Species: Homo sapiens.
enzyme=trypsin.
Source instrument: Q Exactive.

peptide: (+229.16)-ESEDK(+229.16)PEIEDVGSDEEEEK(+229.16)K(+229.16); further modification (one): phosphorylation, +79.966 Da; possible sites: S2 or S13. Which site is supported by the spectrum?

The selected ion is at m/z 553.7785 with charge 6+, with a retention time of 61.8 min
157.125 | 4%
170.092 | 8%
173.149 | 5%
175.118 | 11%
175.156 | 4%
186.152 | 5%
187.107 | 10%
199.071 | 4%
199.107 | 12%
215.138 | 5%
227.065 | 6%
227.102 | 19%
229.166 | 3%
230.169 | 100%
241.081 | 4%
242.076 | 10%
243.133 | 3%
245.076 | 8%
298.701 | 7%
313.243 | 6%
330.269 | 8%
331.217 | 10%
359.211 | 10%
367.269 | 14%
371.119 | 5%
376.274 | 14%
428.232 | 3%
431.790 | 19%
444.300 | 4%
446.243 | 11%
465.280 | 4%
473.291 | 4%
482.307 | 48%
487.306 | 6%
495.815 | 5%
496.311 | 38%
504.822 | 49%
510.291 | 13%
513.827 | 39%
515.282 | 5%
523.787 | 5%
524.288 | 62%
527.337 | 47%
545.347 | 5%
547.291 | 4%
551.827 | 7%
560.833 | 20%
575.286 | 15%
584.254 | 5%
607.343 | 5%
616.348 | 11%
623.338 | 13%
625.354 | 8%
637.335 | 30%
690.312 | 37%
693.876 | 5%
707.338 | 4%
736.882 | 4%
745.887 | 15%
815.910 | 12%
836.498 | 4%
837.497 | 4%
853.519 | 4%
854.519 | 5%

S13 is the modified position, so the peptide reads (+229.16)-ESEDK(+229.16)PEIEDVGS(+79.97)DEEEEK(+229.16)K(+229.16). S13 fits b5^2 at 524.288, b7^2 at 637.335 and b4 at 690.312; the alternative, S2, fails to.

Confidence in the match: 99%
Peaks accounted for: 199.11 = int. PE-28 | 215.14 = int. EI-28 | 227.07 = int. ED-18 | 227.10 = int. PE | 230.17 = intact tag | 243.13 = int. EI | 245.08 = int. ED | 359.21 = b1 | 367.27 = y2^2 | 376.27 = y1 | 428.23 = b2-18 | 431.79 = y3^2 | 446.24 = b2 | 473.29 = int. DK(+229.16) | 487.31 = y4-18^2 | 496.31 = y4^2 | 515.28 = b5-18^2 | 524.29 = b5^2 | 547.29 = a3 | 551.83 = y5-18^2 | 560.83 = y5^2 | 575.29 = b3 | 584.25 = int. PEIED | 616.35 = y6-18^2 | 625.35 = y6^2 | 637.34 = b7^2 | 690.31 = b4 | 693.88 = b8^2 | 745.89 = y9-98^2 | 815.91 = b10^2